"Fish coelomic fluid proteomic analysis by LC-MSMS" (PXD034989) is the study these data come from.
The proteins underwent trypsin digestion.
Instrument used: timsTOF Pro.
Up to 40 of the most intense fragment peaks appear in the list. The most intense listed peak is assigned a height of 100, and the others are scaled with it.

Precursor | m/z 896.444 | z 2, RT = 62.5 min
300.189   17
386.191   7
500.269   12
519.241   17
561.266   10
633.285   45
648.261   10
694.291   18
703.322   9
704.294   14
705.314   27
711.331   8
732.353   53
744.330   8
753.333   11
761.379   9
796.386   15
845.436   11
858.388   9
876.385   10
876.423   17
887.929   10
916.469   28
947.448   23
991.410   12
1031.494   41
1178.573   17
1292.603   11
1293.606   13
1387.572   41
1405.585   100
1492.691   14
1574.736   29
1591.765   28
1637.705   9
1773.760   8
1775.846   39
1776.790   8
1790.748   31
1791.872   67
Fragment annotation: 519.241 = y4, 633.285 = y5 +N, 732.353 = y6 +V, 845.436 = y7 +I, 916.469 = y8 +A, 1031.494 = y9 +D, 1178.573 = y10 +F, 1292.603 = y11 +N, 711.331 = y12++ +E, 1492.691 = y13 +A, 1591.765 = y14 +V, 796.386 = y14++, 300.189 = b3 +TVV, 500.269 = b5 +AE, 761.379 = b7 +NF, 876.423 = b8 +D, 947.448 = b9 +A, 1574.736 = y14-NH3, 858.388 = b8-H2O, 887.929 = p-NH3++, 1791.872 = p, 1293.606 = y11 13C
Candidates:
#1 TVVAENFDAIVNNEEK [confident]
Chemical formula: C77H122N20O29 | Backbone bonds with an ion: 11 of 15 | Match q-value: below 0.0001 | Order taken from the database: T1-V2, N13-K16